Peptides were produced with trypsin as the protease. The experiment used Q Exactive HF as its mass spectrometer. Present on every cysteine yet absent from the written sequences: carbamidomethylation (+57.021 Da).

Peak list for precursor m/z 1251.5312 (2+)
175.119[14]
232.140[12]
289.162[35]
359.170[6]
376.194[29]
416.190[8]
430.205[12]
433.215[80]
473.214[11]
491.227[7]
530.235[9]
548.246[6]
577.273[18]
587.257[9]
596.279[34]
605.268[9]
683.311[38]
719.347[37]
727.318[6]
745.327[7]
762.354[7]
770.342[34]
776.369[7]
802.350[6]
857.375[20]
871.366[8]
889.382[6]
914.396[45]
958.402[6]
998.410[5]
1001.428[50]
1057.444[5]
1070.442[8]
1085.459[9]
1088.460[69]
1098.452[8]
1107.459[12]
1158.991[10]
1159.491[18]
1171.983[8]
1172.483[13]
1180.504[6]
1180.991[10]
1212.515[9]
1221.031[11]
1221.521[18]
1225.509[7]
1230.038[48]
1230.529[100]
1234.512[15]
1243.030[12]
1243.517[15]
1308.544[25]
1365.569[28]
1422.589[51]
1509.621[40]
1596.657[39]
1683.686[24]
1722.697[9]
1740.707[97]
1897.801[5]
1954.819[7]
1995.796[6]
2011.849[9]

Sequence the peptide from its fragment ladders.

The neutral mass calculated from the precursor m/z 1251.5312 and charge 2+ is 2501.048 Da.

y series (read from the C-terminus; start 19.018, water plus a proton):
y1 175.119: +156.101 = R
y2 232.140: +57.021 = G
y3 289.162: +57.022 = G
y4 376.194: +87.032 = S
y5 433.215: +57.021 = G
y6 596.279: +163.064 = Y
y7 683.311: +87.032 = S
y8 770.342: +87.031 = S
y9 857.375: +87.033 = S
y10 914.396: +57.021 = G
y11 1001.428: +87.032 = S
y12 1088.460: +87.032 = S
y14 1308.544: +220.084 = a gap consistent with G + Y
y15 1365.569: +57.025 = G
y16 1422.589: +57.020 = G
y17 1509.621: +87.032 = S
y18 1596.657: +87.036 = S
y19 1683.686: +87.029 = S
y20 1740.707: +57.021 = G
y21 1897.801: +157.094 = R(+0.98)
y22 1954.819: +57.018 = G
y23 2011.849: +57.030 = G
Intact peptide (MH+) less the final y ion: 490.21 = a gap of unknown composition

b series, N-terminal residue first, counted from a proton (1.007):
b 491.227: +490.220 = a gap of unknown composition
b 548.246: +57.019 = G
b 605.268: +57.022 = G
b 762.354: +157.086 = R(+0.98)

Partial sequence: (490.220 Da)GGR(cit)GSSSGG(220.084 Da)SSGSSSYGSGGR.

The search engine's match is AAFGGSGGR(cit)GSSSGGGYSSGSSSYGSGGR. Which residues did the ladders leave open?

- AAFGGS: calculated 490.218, observed 490.220
- GY: calculated 220.085, observed 220.084
The whole peptide comes to 2501.044 Da, against 2501.048 measured.

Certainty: 0.90
Interpreted peaks: 1740.707 [y20], 433.215 [y5], 1088.460 [y12], 1422.589 [y16], 1001.428 [y11], 914.396 [y10], 1509.621 [y17], 1596.657 [y18], 683.311 [y7], 289.162 [y3], 770.342 [y8], 596.279 [y6], 376.194 [y4], 1365.569 [y15], 1308.544 [y14], 1683.686 [y19], 857.375 [y9], 577.273 [a8], 1234.512 [b16-NH3], 175.119 [y1], 1172.483 [y27-NH3++ isotope], 232.140 [y2], 1107.459 [b26++], 473.214 [b6-H2O], 530.235 [b7-H2O], 2011.849 [y23], 605.268 [b8], 587.257 [b8-H2O], 1722.697 [y20-H2O], 1070.442 [y12-H2O], 1098.452 [b26-H2O++], 416.190 [y5-NH3], 1171.983 [y27-NH3++], 491.227 [b6], 1954.819 [y22], 762.354 [b9], 745.327 [b9-NH3], 359.170 [y4-NH3], 889.382 [b11-NH3], 548.246 [b7], 802.350 [b10-NH3], 1897.801 [y21]